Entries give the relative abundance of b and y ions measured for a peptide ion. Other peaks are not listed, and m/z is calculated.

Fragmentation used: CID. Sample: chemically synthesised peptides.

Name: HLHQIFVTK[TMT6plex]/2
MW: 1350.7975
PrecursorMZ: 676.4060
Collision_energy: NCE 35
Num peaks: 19
251.150 10 b2
362.234 1 y4^2
376.276 16 y1
388.209 3 b3
388.714 1 b6^2
477.323 24 y2
482.805 2 y6^2
516.268 9 b4
551.335 100 y7^2
576.392 18 y3
607.877 12 y8^2
629.352 27 b5
723.460 47 y4
776.420 10 b6
836.544 31 y5
875.489 13 b7
964.603 24 y6
976.536 6 b8
1101.662 25 y7

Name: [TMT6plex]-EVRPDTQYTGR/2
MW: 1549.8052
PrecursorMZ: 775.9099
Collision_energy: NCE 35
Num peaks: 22
359.213 8 b1
413.735 4 b5^2
458.281 3 b2
469.222 2 y8^2
496.251 2 y4
528.288 1 b7^2
547.273 1 y9^2
596.807 83 y10^2
609.819 1 b8^2
614.382 11 b3
624.310 2 y5
660.343 2 b9^2
688.854 6 b10^2
711.435 1 b4
725.358 100 y6
826.462 88 b5
927.510 1 b6
937.437 18 y8
1055.568 1 b7
1192.607 5 y10
1218.632 2 b8
1376.701 5 b10

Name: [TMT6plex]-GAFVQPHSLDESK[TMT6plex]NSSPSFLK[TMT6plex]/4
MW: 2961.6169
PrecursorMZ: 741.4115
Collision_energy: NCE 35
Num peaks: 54
287.192 2 b1
358.229 5 b2
376.276 18 y1
410.760 9 y5^2
454.276 3 y6^2
483.772 24 b7^2
489.360 15 y2
505.297 20 b3
518.308 11 y10^3
527.288 24 b8^2
554.814 3 y8^2
561.322 6 y11^3
583.830 6 b9^2
599.665 3 y12^3
604.366 24 b4
619.009 17 b13^3
636.428 12 y3
637.359 9 y13^3
641.343 26 b10^2
657.023 21 b14^3
666.370 6 y14^3
686.034 21 b15^3
705.864 42 b11^2
712.056 14 y15^3
715.044 100 b16^3
723.460 41 y4
732.424 92 b5
733.443 38 y9^2
747.395 3 b17^3
749.380 5 b12^2
776.406 6 b18^3
776.959 21 y10^2
787.093 5 y17^3
820.513 55 y5
825.429 6 b19^3
829.477 3 b6
841.480 26 y11^2
863.123 15 b20^3
869.139 3 y19^3
892.818 3 y20^3
898.993 35 y12^2
907.545 11 y6
928.009 14 b13^2
955.535 38 y13^2
966.536 3 b7
985.031 3 b14^2
994.577 6 y7
999.051 80 y14^2
1028.547 5 b15^2
1067.581 6 y15^2
1072.063 17 b16^2
1108.620 8 y8
1116.107 26 y16^2
1281.679 2 b10

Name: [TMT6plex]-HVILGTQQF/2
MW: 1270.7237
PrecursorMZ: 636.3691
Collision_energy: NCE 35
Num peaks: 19
294.145 8 y2
346.736 1 b4^2
367.229 3 b1
375.247 2 b5^2
422.203 3 y3
425.771 4 b6^2
466.298 10 b2
489.800 18 b7^2
523.251 3 y4
553.830 100 b8^2
579.382 34 b3
580.273 13 y5
692.466 39 b4
693.357 26 y6
749.487 9 b5
806.441 7 y7
850.535 18 b6
905.509 1 y8
978.593 28 b7

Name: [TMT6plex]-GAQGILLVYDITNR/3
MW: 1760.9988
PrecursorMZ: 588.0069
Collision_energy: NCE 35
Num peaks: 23
175.119 7 y1
289.162 50 y2
309.664 5 y5^2
358.229 5 b2
390.210 36 y3
391.196 7 y6^2
440.730 24 y7^2
486.287 10 b3
497.272 17 y8^2
503.294 24 y4
543.309 14 b4
553.814 26 y9^2
618.321 38 y5
638.867 7 y11^2
656.393 17 b5
738.414 12 y13^2
769.477 31 b6
781.384 100 y6
880.452 33 y7
882.561 26 b7
981.629 7 b8
993.536 7 y8
1259.720 2 b10

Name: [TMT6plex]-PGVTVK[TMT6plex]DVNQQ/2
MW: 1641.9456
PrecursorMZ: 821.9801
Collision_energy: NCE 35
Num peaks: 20
384.244 5 b2
483.313 9 b3
520.847 8 b6^2
530.303 1 y7^2
578.361 100 b7^2
584.361 8 b4
627.895 12 b8^2
658.872 2 y10^2
683.429 8 b5
684.916 30 b9^2
748.945 70 b10^2
960.531 8 y6
1040.687 6 b6
1059.600 9 y7
1155.714 7 b7
1160.647 16 y8
1254.782 5 b8
1259.716 2 y9
1316.737 1 y10
1368.825 5 b9

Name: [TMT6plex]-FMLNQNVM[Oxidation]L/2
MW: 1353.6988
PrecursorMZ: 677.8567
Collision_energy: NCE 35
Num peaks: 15
279.137 39 y2
377.239 3 b1
378.206 6 y3
492.249 7 y4
508.279 5 b2
620.307 7 y5
621.363 22 b3
734.350 9 y6
735.406 11 b4
847.434 3 y7
863.465 12 b5
977.508 15 b6
978.475 8 y8
1076.576 100 b7
1223.611 1 b8

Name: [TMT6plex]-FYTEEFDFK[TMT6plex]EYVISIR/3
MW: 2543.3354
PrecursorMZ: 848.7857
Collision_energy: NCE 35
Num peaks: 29
375.235 2 y3
377.239 5 b1
488.319 3 y4
540.302 5 b2
587.388 3 y5
618.879 3 y8^2
641.350 3 b3
692.414 100 y9^2
749.927 4 y10^2
750.451 14 y6
770.392 9 b4
823.461 8 y11^2
833.432 3 b9^2
879.493 7 y7
887.982 6 y12^2
897.953 21 b10^2
899.435 17 b5
952.504 4 y13^2
979.485 16 b11^2
1003.028 9 y14^2
1029.019 20 b12^2
1046.503 4 b6
1084.559 18 y15^2
1085.561 18 b13^2
1129.077 7 b14^2
1161.530 33 b7
1185.619 9 b15^2
1236.751 1 y8
1383.820 2 y9

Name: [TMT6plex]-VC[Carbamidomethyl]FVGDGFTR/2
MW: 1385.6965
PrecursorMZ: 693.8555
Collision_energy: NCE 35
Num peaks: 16
329.239 8 b1
376.190 3 y7^2
480.257 88 y4
489.269 5 b2
595.283 5 y5
636.338 9 b3
652.305 6 y6
735.406 14 b4
751.373 4 y7
792.428 7 b5
898.442 5 y8
907.455 100 b6
964.476 5 b7
1058.472 16 y9
1111.544 5 b8
1212.592 4 b9